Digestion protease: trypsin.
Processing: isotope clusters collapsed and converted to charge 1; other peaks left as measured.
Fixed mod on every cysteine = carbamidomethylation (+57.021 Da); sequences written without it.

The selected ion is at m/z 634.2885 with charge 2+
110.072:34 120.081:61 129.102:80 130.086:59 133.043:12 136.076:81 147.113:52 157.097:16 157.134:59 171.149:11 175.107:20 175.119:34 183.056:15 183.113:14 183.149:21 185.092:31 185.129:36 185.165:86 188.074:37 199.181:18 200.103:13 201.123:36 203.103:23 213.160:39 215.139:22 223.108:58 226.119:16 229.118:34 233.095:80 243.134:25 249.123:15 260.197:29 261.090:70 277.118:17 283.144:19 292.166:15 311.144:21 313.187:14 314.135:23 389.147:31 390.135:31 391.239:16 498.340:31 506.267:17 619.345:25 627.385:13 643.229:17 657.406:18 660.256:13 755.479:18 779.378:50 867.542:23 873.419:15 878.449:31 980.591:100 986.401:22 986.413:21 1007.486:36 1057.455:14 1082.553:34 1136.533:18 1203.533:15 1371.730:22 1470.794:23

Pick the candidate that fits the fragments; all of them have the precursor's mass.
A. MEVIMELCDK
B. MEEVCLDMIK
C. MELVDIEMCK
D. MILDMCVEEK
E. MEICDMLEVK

B: MEEVCLDMIK. Matches among the b and y ions: 4 for A, 11 for B, 4 for C, 2 for D and 5 for E.

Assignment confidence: 99%
Annotation: 129.102 -> y1-H2O+ | 130.086 -> y1-NH3+ | 133.043 -> imm(C(cam)) | 147.113 -> y1+ | 233.095 -> a2+ | 260.197 -> y2+ | 261.090 -> b2+ | 389.147 -> internal EVC | 390.135 -> b3+ | 391.239 -> y3+ | 506.267 -> y4+ | 619.345 -> y5+ | 779.378 -> y6+ | 878.449 -> y7+ | 1007.486 -> y8+ | 1136.533 -> y9+